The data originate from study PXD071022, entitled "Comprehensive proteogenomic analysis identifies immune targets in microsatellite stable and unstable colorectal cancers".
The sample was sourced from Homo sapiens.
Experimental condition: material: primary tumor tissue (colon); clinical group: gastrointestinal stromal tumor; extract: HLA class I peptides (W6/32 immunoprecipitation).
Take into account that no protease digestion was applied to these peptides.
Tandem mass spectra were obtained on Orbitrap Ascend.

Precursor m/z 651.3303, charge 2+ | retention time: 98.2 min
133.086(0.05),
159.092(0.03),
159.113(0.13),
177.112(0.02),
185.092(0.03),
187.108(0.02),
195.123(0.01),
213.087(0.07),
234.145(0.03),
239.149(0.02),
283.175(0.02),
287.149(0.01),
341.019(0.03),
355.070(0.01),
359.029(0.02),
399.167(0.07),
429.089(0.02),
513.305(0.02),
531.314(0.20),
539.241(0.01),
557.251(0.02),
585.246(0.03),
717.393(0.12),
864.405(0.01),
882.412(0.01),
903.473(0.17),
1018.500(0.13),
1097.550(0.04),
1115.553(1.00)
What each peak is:
m/z 234.145: y2
m/z 531.314: y5
m/z 717.393: y6
m/z 903.473: y7
m/z 1018.500: y8
m/z 1115.553: y9
m/z 187.108: b2
m/z 513.305: y5-H2O
m/z 1097.550: y9-H2O
m/z 159.113: a2
m/z 185.092: int. PD-CO
m/z 213.087: int. PD
m/z 399.167: int. PDW
m/z 585.246: int. PDWW
m/z 159.092: Imm-W
Possible identities:
  SVPDWWPTVSK	very high
Mods: none
Error: +0.7 ppm
Matched intensity: 89%
Bonds covered: 6 of 10
Species: Homo sapiens